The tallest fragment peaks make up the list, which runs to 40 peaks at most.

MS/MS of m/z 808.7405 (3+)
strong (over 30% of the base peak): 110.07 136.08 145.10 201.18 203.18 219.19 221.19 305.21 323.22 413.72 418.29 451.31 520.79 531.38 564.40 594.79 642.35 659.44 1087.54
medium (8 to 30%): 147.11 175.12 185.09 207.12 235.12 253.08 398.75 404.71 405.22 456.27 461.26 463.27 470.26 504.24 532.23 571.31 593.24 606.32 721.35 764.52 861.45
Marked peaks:
  110.07 immonium H
  175.12 y1
  404.71 b5-H2O++
  413.72 b5++
  461.26 b6-H2O++
  470.26 b6++
  571.31 b2
  606.32 y6
  642.35 b3
  721.35 y7
Peptide candidates:
1. [+304.2054]-EHAPSIIFM[+15.9949]DEIDSIGSSR	0.90
Formula: C97[13C]7H166N27[15N]O36S
Theoretical neutral mass: 2423.1945 Da
Intensity explained: 22%
Bonds covered: 7 of 18
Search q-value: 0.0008
Neutral mass: 2423.200 Da

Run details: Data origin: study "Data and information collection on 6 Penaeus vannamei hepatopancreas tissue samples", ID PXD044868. This one is from Penaeus vannamei. The sample: material: hepatopancreas; treatment: white spot syndrome virus infection; time: 12 h post infection. Proteins were cut into peptides with trypsin. Tandem mass spectra were obtained on Q Exactive HF.